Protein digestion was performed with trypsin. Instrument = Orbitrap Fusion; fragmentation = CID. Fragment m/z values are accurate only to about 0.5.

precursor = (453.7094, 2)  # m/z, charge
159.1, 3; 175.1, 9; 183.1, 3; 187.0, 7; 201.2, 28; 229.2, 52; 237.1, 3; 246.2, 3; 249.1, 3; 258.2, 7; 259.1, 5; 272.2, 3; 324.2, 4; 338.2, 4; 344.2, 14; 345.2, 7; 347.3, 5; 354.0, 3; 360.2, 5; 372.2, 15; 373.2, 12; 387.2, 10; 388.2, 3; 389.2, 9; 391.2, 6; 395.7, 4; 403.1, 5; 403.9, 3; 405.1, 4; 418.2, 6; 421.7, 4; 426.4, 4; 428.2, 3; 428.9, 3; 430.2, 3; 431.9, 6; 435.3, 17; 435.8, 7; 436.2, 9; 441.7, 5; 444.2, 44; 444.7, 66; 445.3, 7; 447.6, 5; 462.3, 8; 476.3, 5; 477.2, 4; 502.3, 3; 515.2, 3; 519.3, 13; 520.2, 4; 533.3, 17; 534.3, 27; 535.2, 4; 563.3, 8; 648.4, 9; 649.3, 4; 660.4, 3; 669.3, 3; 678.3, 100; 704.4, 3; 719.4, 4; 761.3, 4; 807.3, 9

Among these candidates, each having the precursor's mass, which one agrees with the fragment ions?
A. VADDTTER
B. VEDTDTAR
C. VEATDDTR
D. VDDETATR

Best fit: B

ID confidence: 99%
Assignments:
175.1,y1
246.2,y2
347.3,y3
462.3,y4
563.3,y5
678.3,y6
807.3,y7
229.2,b2
344.2,b3
201.2,a2
444.7,prec-H2O++